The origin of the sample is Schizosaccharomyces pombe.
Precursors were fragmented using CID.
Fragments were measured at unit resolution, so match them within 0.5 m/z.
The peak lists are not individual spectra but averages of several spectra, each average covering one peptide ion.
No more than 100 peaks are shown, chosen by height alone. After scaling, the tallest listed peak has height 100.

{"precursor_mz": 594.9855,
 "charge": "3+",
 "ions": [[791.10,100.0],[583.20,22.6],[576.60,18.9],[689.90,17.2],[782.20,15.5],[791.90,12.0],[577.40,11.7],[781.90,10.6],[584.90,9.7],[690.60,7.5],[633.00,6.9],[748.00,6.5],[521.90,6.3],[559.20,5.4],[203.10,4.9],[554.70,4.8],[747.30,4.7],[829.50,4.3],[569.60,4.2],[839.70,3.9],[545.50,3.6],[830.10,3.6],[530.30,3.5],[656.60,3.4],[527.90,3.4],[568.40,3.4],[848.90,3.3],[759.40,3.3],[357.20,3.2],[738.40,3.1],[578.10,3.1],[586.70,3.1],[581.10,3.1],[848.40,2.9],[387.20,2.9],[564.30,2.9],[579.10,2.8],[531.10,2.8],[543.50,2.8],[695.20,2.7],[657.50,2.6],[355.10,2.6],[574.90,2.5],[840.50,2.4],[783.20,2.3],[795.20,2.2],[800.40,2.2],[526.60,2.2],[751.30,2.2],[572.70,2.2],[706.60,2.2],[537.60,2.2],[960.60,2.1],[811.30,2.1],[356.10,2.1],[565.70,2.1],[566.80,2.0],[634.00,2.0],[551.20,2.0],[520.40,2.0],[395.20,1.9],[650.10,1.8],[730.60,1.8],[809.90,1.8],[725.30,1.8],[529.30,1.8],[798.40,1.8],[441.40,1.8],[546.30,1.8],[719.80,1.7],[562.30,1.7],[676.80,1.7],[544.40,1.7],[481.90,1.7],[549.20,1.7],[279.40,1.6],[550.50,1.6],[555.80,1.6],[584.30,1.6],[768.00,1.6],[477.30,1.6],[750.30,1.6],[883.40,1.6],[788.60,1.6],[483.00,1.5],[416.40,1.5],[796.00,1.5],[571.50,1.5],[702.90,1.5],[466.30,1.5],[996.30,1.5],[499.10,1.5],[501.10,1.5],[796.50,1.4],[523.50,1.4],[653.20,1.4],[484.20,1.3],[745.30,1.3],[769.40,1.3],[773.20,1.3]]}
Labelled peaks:
y14 2+: 791.10
y10 2+: 576.60
y12 2+: 689.90
y14-H2O 2+: 782.20
y11 2+: 633.00
b2: 203.10
What it could be:
1) SDSDNIVVALLLMQHK: 0.99
PTMs: none
Elemental formula: C77H131N21O25S
Bond coverage: 4 of 15
Protein: Signal recognition particle subunit srp72 (srp72, O59787)
Location: 322-337
Taxon: Schizosaccharomyces pombe
Residues whose order the peaks leave open: S1-D2, S3-D4, V7-K16